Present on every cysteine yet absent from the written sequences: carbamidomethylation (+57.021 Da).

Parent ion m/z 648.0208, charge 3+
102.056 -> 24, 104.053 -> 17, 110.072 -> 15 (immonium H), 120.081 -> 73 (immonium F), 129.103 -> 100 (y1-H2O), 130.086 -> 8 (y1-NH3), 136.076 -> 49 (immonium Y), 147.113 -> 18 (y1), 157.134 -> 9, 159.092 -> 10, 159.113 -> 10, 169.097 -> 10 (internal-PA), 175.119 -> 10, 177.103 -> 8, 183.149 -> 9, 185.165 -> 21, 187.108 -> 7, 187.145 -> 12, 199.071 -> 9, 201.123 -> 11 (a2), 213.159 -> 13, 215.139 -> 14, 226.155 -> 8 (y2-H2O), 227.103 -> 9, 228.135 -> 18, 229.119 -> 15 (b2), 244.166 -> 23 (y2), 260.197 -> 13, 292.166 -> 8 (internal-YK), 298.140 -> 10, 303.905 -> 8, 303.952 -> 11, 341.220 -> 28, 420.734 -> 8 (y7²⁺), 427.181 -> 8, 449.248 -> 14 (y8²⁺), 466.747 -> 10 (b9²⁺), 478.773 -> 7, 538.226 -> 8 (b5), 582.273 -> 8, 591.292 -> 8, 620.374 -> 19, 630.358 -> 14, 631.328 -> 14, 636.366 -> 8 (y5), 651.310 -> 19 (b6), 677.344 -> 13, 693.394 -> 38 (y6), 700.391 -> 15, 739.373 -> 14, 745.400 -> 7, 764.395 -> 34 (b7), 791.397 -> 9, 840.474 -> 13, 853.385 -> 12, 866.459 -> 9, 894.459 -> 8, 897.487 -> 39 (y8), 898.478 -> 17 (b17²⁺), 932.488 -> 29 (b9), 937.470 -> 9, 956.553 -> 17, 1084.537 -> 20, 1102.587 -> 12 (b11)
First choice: LN[Deamidated]DGHLIPALGFGTYKPK
Estimated probability: 95%
Mods: deamidation on N2
Elemental formula: C91H140N22O25
Bond coverage: 11 of 17
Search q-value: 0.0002
Observed mass: 1941.041 Da

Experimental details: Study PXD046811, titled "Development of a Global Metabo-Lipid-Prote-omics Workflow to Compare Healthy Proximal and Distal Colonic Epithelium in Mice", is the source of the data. Organism: Mus musculus. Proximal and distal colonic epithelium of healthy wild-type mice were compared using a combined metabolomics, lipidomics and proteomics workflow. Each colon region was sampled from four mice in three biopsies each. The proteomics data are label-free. Recorded for this sample: genotype: wild type; health: healthy. Peptides were generated by digestion with trypsin. How were the spectra acquired? On Q Exactive HF-X, using HCD.